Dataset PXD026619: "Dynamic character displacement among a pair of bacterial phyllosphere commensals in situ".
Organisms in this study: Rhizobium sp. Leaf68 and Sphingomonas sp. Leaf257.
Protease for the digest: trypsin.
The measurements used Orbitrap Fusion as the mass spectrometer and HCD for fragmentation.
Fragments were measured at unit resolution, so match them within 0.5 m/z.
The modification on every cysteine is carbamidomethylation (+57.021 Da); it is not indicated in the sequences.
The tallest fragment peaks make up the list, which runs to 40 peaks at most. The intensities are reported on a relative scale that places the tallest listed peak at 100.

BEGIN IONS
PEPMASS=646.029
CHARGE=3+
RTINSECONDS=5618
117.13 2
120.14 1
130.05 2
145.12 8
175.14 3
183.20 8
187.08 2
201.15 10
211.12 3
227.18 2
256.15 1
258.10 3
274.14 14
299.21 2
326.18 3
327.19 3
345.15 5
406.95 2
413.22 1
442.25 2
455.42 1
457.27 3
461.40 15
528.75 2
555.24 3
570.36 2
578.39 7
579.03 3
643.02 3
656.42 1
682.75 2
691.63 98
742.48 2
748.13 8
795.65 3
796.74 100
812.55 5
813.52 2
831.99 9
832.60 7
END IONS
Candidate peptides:
1. SGEAPIPEVMIPLVATRR 0.99
Calculated monoisotopic mass: 1935.0612 Da; Matched intensity: 81%; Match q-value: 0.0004; Order taken from the database: S1-G2, V9-I11, P12-R17
What each peak is:
a2+	117.13
b2+	145.12
y1+	175.14
b3+	274.14
b4-H2O+	327.19
b4+	345.15
b5+	442.25
y12+++	461.40
b6+	555.24
y10++	578.39
y11++	643.02
y12++	691.63
y13++	748.13
y14++	796.74
y7+	812.55
y7+ isotope	813.52
y15++	831.99